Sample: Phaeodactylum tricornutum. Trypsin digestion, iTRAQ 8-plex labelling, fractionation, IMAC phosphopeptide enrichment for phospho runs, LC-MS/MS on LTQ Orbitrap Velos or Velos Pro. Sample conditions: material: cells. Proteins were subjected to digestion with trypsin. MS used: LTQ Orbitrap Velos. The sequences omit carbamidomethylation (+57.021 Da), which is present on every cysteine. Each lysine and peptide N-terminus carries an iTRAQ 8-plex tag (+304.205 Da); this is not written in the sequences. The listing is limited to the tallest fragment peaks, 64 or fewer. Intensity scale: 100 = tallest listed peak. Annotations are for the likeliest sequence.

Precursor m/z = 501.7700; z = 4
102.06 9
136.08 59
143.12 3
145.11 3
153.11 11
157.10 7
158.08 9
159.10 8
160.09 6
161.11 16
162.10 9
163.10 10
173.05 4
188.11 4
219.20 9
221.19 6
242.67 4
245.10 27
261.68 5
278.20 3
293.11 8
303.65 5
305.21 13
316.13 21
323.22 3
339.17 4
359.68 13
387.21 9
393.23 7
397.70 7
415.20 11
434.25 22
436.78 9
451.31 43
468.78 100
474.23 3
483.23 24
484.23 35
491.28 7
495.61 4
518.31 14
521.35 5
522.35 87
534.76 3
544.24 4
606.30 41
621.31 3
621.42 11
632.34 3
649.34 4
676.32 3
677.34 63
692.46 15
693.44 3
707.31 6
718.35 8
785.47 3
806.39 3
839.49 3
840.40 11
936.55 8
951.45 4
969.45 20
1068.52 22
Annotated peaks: y1 +K 451.31, y2 +A 522.35, y2++ 261.68, y3 +V 621.42, y4 +A 692.46, y5 +M(ox) 839.49, y6 +P 936.55, y6++ 468.78, y7++ +V 518.31, b1 +E 434.25, b2 +G 491.28, b3 +D 606.30, b4 +A 677.34, b5 +Y 840.40, b6 +E 969.45, b7 +V 1068.52, y6-CH4SO++ 436.78, b6-H2O 951.45, a4 649.34, GD internal 173.05, PM(ox) internal 245.10, YE internal 293.11, PM(ox)A internal 316.13, VPM(ox)A internal 415.20, imm E 102.06, imm Y 136.08, intact tag 305.21
Peptide call: EGDAYEVPM(ox)AVAK
Estimated confidence: 0.99
Modifications: oxidation on M9 | Chemical formula: C74[13C]14H142N20[15N]2O28S | Error: +0.7 ppm | Matched intensity: 71% | Backbone bonds with an ion: 12 of 12 | Protein: S-phase kinase-associated protein 1 (PTTT1_LOCUS3908, A0A8J9T593) | Organism: Phaeodactylum tricornutum | Precursor neutral mass: 2003.051 Da | Order not shown by the fragments: none